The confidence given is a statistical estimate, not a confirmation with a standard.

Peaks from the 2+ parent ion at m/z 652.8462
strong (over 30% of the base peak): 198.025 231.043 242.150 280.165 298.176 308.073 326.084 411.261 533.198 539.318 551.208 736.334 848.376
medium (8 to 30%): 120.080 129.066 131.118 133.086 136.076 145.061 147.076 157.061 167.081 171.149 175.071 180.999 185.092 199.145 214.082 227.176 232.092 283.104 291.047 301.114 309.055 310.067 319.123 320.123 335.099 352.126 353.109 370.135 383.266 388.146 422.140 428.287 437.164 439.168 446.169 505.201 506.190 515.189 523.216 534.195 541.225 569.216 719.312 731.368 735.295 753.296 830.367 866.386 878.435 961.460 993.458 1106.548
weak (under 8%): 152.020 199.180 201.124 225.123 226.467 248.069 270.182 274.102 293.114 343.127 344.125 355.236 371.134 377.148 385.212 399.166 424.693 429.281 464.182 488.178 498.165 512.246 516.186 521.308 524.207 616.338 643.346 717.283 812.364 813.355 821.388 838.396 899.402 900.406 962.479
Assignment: VVLDFDDVVQR
Estimated confidence: good
Elemental formula: C58H93N15O19 | Theoretical neutral mass: 1303.6772 Da | Mass error: +0.5 ppm | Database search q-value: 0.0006 | Neutral mass: 1303.678 Da
Fragment matches:
y5 616.338
y6 +D 731.368
y7 +F 878.435
y8 +D 993.458
y9 +L 1106.548
b2 +VV 199.145
y3-NH3 385.212
a2 171.149
immonium F 120.080

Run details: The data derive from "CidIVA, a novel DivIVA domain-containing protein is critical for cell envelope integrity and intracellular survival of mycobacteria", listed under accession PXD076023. The sample: organism: Mycobacterium smegmatis; material: cell lysate immunoprecipitate; treatment: anti-FLAG pull-down; time: 12 h growth. Proteins were proteolysed with trypsin. Recorded with HCD fragmentation (instrument: orbitrap).